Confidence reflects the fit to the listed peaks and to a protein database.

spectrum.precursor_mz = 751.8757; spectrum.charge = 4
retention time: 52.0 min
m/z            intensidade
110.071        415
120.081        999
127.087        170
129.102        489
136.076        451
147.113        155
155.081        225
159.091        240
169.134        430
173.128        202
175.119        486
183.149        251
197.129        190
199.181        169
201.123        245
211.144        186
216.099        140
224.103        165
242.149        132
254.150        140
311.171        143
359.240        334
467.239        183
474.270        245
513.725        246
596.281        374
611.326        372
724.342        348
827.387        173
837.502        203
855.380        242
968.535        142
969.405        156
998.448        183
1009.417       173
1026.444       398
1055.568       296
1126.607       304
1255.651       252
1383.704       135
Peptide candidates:
1. RFYEQMNGPVAGASLQEASMILHDIAR, probability 0.99
Modifications: none
Calculated mass: 3003.4695 Da
Precursor error: +1.4 ppm
Explained intensity: 82%
Bond coverage: 15 of 26
Order taken from the database: R1-Y3, N7-G8, P9-L15, I25-A26
Peak annotations: y1+ 175.119, y3+ 359.240, y4+ 474.270, y5+ 611.326, y7+ 837.502, y8+ 968.535, y9+ 1055.568, y10+ 1126.607, y11+ 1255.651, y12+ 1383.704, b3+ 467.239, b4+ 596.281, b5+ 724.342, b6+ 855.380, b8+ 1026.444, b8++ 513.725, b8-NH3+ 1009.417, a6+ 827.387, a8+ 998.448, int GP-CO 127.087, int GP 155.081, int PV-CO 169.134, int SL-CO 173.128, int PV 197.129, int SL 201.123, int GAS 216.099, int LQ 242.149, int GPV 254.150, H immonium 110.071, F immonium 120.081, Y immonium 136.076

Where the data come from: The sample: run type: standard. Tandem mass spectra were obtained by HCD. These are synthetic peptides, not a digest.